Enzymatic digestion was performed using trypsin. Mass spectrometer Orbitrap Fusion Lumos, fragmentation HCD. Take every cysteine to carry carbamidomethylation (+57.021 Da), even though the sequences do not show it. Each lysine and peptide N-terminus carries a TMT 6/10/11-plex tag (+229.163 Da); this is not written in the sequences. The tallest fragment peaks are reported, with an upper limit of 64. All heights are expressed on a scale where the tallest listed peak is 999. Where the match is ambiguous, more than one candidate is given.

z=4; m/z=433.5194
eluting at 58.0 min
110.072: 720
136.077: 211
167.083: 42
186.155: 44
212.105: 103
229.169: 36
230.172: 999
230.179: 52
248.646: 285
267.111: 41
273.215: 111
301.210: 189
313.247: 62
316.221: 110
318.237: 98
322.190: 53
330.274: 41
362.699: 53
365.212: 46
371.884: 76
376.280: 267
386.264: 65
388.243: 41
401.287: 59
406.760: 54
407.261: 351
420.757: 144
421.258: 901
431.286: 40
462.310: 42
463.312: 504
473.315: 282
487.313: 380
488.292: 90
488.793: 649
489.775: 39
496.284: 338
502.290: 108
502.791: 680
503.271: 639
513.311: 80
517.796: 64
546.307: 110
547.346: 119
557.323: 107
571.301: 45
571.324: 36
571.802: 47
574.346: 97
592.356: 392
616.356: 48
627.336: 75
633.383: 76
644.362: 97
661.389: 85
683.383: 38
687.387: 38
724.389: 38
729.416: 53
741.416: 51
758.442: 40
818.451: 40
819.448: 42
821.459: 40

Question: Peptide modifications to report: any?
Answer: No, nothing to report.

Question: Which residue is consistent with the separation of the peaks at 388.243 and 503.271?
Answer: The gap equals 115.028 and corresponds to aspartate (D), which has a residue mass of 115.027.

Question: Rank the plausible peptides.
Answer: ASDIKPNNGK
Probability: 99%

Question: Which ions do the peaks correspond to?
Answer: 376.280 (y1); 547.346 (y3); 661.389 (y4); 758.442 (y5); 301.210 (b1); 388.243 (b2); 503.271 (b3); 616.356 (b4); 487.313 (b5^2+); 644.362 (y4-NH3); 741.416 (y5-NH3); 273.215 (a1); 230.172 (cleaved tag)

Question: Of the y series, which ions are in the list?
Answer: y1, y3, y4 and y5.